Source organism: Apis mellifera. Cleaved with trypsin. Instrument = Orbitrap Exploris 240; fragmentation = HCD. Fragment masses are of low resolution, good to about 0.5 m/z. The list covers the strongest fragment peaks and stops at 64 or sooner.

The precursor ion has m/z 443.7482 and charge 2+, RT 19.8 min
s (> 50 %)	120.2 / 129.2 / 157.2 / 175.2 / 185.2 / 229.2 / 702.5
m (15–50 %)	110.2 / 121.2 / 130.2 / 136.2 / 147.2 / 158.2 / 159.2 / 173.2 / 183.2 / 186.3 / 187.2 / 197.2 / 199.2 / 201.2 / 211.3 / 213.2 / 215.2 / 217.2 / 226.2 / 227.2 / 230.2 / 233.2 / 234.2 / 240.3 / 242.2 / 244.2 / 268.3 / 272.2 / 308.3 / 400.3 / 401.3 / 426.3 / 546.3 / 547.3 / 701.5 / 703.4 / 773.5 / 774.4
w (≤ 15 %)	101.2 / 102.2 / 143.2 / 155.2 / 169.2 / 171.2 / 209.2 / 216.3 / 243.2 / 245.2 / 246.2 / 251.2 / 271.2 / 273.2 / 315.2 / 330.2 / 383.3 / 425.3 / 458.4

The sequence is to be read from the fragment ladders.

With m/z 443.7482 and charge 2+, the precursor has a neutral mass of 885.482 Da.

y ladder from the C-terminus, baseline water + proton = 19.018:
y1 175.2: +156.2 = R
y2 246.2: +71.0 = A
y4 546.3: +300.1 = a gap that fits H + Y, or N + W (order open)
y 702.5: +156.2 = a gap that fits R, or G + V (order open)
y 773.5: +71.0 = A
What remains between the final y ion and the whole peptide (MH+)? 113.0 = L/I

Starting from a proton (1.007), the b series reads from the N-terminus:
b2 185.2: +184.2 = a gap that fits A + L/I, or P + S (order open)
b3 242.2: +57.0 = G

From b 242.2, y 546.3 and the neutral mass: 99.0 = V

Reading, N- to C-terminus: LAGV<300.1>AR (unresolved stretches are given as masses). Read L as L or I.

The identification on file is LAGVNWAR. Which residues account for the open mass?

300.1: NW, 300.122 by calculation
The whole peptide comes to 885.482 Da, against 885.482 measured.

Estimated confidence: high
Interpreted peaks: [(157.2, "a2+ or y1-H2O+"), (159.2, "imm. W"), (175.2, "y1+"), (185.2, "b2+"), (242.2, "b3+"), (246.2, "y2+"), (546.3, "y4+"), (702.5, "y6+"), (703.4, "y6+ isotope"), (773.5, "y7+"), (774.4, "y7+ isotope")]